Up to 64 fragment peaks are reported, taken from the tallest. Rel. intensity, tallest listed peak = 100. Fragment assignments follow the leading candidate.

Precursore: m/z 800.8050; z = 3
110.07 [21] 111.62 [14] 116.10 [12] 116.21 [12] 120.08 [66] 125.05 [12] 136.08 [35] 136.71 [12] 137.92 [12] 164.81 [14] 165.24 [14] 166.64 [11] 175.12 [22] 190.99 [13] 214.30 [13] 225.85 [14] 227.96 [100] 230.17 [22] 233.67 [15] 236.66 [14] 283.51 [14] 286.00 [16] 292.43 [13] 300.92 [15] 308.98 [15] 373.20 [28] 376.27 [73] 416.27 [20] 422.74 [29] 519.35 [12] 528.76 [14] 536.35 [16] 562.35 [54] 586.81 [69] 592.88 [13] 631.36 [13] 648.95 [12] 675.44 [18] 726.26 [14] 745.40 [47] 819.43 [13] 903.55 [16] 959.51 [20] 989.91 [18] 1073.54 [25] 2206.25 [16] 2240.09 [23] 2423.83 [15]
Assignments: y1 (376.27); y2 (562.35); y3 (675.44); y5 (903.55); b2 (416.27); b4 (631.36); b5 (745.40); b7 (959.51); b8 (1073.54); intact tag (230.17)
Candidate peptides:
1. [TMT6plex]-SVSQNVDNVVLIDLLWK[TMT6plex], 0.99
Mods: a TMT 6/10/11-plex tag on the N-terminus and a TMT 6/10/11-plex tag on K17; Formula: C104[13C]8H184N24[15N]2O31; Theoretical neutral mass: 2399.3830 Da; Source protein: Nuclear pore complex protein Nup154 (Nup154, Q9V463); Protein positions: 1046-1062; Species: Drosophila melanogaster; Neutral mass: 2399.393 Da; Residues whose order the peaks leave open: S1-V2, S3-Q4, V6-D7, V9-I12, D13-L14

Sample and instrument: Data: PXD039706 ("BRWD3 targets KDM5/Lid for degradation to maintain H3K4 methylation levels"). Sample: Drosophila melanogaster. Sample conditions: material: embryos; time: 18-24 h after egg laying; extract: anti-HA immunoprecipitation; mixed conditions: BRWD3-HA IP and Oregon-R control IP, 3 replicates each. Digestion was done with trypsin. Instrument: Orbitrap Fusion (fragmentation by HCD).